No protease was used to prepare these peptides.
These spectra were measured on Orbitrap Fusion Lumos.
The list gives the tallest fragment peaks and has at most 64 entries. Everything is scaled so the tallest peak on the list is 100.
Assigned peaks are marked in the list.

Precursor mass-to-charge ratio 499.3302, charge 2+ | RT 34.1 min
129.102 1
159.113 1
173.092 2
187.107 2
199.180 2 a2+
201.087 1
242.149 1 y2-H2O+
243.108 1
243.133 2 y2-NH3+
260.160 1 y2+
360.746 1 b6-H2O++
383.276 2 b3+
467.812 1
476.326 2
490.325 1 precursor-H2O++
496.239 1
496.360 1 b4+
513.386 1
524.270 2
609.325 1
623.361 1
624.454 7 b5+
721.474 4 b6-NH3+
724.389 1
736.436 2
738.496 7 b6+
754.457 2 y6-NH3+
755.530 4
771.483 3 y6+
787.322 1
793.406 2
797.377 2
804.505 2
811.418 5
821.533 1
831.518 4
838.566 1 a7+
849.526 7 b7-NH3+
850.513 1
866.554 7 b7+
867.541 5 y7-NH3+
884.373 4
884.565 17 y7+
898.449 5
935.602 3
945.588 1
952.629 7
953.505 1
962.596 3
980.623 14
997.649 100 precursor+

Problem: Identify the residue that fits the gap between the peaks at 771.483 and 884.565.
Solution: Observed difference: 113.082. Matching residue: leucine or isoleucine (L/I). Residue mass: 113.084.

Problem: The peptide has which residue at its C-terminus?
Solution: L/I, that is, leucine or isoleucine.

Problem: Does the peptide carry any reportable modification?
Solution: Modifications to report: none.

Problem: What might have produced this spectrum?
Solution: ILRLKNQL 0.99

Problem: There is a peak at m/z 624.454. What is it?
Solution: The ion observed at m/z 624.454 is b5+. It represents the first 5 residues (ILRLK), charge 1+.

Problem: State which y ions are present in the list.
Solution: y2, y6 and y7.

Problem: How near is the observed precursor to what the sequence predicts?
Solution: The mass error is +1.4 ppm, as the calculated m/z is 499.3295.

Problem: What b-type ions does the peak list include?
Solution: b3, b4, b5, b6 and b7.